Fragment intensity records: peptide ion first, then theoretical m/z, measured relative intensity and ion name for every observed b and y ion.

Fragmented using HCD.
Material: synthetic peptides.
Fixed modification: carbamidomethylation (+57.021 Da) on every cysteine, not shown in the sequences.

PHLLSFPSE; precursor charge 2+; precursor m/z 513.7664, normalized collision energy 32
148.060 60 y(1)
235.092 25 y(2)
235.119 54 b(2)
332.145 100 y(3)
348.203 24 b(3)
396.724 2 b(7)^2+
440.240 2 b(8)^2+
461.287 17 b(4)
479.214 7 y(4)
548.319 18 b(5)
695.388 57 b(6)

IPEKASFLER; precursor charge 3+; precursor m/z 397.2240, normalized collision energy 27
175.119 7 y(1)
211.144 1 b(2)
304.162 7 y(2)
417.246 14 y(3)
425.743 20 y(7)^2+
490.264 9 y(8)^2+
538.790 100 y(9)^2+
564.314 7 y(4)
651.346 22 y(5)
722.383 34 y(6)
850.478 27 y(7)
979.521 10 y(8)

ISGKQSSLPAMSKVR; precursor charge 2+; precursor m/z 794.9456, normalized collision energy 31
175.119 9 y(1)
201.123 3 b(2)
274.187 3 y(2)
386.240 11 b(4)
402.282 2 y(3)
489.314 7 y(4)
514.298 23 b(5)
601.330 13 b(6)
602.329 7 y(11)^2+
620.355 5 y(5)
666.377 9 y(12)^2+
688.362 9 b(7)
691.392 3 y(6)
694.888 20 y(13)^2+
738.404 28 y(14)^2+
788.445 100 y(7)
801.446 14 b(8)
901.529 20 y(8)
988.561 24 y(9)
1075.593 54 y(10)
1203.651 43 y(11)
1388.768 2 y(13)

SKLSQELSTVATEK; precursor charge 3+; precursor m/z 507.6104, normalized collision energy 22
147.113 2 y(1)
216.134 11 b(2)
272.658 2 b(5)^2+
274.158 3 y(5)^2+
276.155 2 y(2)
324.682 8 y(6)^2+
329.218 3 b(3)
337.179 20 b(6)^2+
368.198 10 y(7)^2+
377.203 10 y(3)
393.721 16 b(7)^2+
416.250 3 b(4)
424.740 5 y(8)^2+
437.237 13 b(8)^2+
448.240 39 y(4)
544.309 9 b(5)
547.309 28 y(5)
553.290 3 y(10)^2+
648.356 41 y(6)
653.348 2 y(12)^2+
673.352 77 b(6)
717.396 7 y(13)^2+
735.388 100 y(7)
786.436 18 b(7)
848.472 11 y(8)
873.468 6 b(8)
974.515 5 b(9)
977.515 3 y(9)

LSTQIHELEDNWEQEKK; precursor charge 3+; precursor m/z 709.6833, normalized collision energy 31
147.113 34 y(1)
201.123 46 b(2)
275.208 36 y(2)
404.250 11 y(3)
424.219 8 y(6)^2+
430.230 13 b(4)
481.241 12 y(7)^2+
532.309 23 y(4)
538.754 10 y(8)^2+
603.275 8 y(9)^2+
659.817 8 y(10)^2+
661.352 56 y(5)
724.339 14 y(11)^2+
792.868 97 y(12)^2+
809.415 18 b(7)
847.431 27 y(6)
849.410 45 y(13)^2+
913.439 19 y(14)^2+
961.474 20 y(7)
963.963 73 y(15)^2+
1007.479 100 y(16)^2+
1076.501 23 y(8)
1166.569 6 b(10)
1205.543 23 y(9)
1280.612 14 b(11)
1318.627 23 y(10)
1447.670 15 y(11)
1584.729 9 y(12)
1595.734 6 b(13)

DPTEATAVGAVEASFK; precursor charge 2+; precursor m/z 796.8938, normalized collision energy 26
147.113 40 y(1)
213.087 24 b(2)
294.181 21 y(2)
314.135 20 b(3)
443.177 34 b(4)
514.214 45 b(5)
581.293 14 y(5)
615.262 29 b(6)
686.299 27 b(7)
785.368 37 b(8)
808.420 100 y(8)
907.488 59 y(9)
978.525 57 y(10)
1079.573 66 y(11)
1150.610 55 y(12)
1279.653 22 y(13)